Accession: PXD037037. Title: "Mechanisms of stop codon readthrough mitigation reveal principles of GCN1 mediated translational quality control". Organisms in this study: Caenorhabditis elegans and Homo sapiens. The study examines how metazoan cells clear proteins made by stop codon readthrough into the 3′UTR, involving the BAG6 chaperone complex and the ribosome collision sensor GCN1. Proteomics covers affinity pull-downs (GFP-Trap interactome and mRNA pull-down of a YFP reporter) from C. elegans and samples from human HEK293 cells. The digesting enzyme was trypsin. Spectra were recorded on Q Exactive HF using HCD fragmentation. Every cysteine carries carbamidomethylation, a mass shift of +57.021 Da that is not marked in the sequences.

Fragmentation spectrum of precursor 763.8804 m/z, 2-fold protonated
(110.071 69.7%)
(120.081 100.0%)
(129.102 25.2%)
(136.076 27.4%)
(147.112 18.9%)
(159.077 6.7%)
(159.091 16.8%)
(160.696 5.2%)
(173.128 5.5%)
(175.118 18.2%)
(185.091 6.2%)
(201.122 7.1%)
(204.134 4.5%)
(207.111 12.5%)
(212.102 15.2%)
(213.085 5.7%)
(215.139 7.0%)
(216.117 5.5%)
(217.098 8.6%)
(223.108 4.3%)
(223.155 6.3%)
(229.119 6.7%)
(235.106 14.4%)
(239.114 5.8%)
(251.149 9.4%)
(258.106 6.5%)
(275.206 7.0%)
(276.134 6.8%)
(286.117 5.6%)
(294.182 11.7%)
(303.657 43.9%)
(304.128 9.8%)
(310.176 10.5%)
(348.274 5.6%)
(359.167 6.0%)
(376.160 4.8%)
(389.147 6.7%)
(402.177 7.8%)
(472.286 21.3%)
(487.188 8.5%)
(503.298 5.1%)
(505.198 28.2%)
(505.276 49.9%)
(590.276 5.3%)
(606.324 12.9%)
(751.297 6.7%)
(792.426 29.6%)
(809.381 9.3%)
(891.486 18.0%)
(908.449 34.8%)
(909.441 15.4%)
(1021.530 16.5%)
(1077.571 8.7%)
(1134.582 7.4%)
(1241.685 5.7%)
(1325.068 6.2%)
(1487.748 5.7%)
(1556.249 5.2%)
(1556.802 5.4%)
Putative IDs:
* FSSAGWVSVTPNFK | 0.99
Modifications: none
Chemical formula: C72H103N17O20
Calculated monoisotopic mass: 1525.7565 Da
Matched intensity: 41%
Cleavages seen: 9 of 13
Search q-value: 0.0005
Protein: Nitric oxide-associated protein 1 (NOA1, Q8NC60)
Protein positions: 625-638
Taxon: Homo sapiens
Observed mass: 1525.746 Da
Peak labels: immonium F at 120.081 | y4 at 505.276 | y7 at 792.426 | y1-H2O at 129.102 | y1 at 147.112 | y8 at 891.486 | immonium W at 159.091 | b2 at 235.106 | y5 at 606.324 | a2 at 207.111 | y2 at 294.182 | b3-H2O at 304.128 | y9 at 1077.571 | b2-H2O at 217.098 | int. SAGW at 402.177 | y10 at 1134.582